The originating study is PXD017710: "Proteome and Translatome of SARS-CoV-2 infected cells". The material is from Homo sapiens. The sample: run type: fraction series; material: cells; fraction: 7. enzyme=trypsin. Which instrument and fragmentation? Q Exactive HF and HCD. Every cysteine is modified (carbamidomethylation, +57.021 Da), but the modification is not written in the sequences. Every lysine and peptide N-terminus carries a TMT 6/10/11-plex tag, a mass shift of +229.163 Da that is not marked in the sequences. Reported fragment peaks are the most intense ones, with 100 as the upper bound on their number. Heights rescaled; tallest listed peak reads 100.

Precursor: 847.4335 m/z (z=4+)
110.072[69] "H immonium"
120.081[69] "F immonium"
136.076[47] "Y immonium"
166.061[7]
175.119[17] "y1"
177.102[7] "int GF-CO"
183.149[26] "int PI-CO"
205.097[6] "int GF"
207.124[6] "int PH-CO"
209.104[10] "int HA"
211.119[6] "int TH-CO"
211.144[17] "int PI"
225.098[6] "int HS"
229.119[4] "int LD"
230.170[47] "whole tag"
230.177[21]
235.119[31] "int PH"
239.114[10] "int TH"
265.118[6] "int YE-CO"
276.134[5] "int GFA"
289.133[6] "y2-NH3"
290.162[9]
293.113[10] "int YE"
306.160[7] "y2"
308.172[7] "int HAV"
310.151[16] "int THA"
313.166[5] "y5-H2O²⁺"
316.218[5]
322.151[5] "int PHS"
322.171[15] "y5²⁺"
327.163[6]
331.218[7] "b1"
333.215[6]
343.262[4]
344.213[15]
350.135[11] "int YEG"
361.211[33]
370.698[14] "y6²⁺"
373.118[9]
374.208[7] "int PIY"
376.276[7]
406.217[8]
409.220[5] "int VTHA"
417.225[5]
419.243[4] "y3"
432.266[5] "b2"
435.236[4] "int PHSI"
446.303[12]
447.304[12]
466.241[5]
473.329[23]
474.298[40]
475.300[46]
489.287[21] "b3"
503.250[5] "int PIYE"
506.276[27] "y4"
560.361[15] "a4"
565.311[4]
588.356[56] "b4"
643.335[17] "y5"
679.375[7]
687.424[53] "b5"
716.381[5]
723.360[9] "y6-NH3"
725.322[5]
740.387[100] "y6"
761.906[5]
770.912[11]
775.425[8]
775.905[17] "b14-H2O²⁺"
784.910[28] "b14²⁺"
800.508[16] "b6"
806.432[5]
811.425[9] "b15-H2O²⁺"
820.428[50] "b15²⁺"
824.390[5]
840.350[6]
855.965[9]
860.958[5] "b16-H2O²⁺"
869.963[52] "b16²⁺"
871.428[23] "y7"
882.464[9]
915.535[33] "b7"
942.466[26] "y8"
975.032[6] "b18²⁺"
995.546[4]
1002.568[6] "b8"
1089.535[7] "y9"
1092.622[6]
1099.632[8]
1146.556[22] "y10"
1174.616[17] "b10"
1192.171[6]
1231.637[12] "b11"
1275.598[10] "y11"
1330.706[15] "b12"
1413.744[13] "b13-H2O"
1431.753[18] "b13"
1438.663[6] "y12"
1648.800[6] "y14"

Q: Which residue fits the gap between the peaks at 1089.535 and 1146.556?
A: Spacing 57.021 -> glycine (G), residue mass 57.021.

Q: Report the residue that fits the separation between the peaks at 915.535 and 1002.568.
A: The gap comes to 87.033. The residue that fits is serine (S), residue mass 87.032.

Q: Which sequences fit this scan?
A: TTGVVLDSGDGVTHAVPIYEGFAMPHSIMR (very high, 99%)